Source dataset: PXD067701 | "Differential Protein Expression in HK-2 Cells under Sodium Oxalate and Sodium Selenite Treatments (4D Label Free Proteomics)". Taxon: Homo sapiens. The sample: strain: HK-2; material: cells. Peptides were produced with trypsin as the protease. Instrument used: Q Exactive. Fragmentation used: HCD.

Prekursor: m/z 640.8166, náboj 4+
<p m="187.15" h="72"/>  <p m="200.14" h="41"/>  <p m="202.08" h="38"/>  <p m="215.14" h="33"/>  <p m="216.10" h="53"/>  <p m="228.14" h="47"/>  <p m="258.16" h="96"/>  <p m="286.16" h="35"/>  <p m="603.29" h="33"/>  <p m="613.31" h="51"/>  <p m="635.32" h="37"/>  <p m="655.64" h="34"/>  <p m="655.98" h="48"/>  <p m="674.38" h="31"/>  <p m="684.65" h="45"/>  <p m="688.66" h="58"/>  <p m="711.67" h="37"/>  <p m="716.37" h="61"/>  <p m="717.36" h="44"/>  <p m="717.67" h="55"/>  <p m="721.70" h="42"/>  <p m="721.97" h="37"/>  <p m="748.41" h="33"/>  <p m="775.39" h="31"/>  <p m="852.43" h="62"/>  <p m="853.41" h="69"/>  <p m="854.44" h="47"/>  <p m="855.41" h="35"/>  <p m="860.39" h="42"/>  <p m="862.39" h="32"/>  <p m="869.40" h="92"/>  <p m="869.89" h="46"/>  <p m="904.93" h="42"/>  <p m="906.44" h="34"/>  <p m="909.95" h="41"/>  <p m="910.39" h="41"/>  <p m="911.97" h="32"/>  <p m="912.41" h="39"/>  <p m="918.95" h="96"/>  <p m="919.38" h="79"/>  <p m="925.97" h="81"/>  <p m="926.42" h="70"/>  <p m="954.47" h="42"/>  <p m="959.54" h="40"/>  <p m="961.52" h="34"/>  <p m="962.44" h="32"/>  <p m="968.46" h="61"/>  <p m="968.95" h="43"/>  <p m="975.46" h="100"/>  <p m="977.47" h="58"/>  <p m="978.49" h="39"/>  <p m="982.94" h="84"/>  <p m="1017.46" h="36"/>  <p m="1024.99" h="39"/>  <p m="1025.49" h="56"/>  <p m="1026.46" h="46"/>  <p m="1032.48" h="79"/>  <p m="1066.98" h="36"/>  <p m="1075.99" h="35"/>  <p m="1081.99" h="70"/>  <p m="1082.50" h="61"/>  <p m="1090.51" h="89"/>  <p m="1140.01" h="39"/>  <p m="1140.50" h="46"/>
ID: no peptide assigned
Neutral mass: 2559.237 Da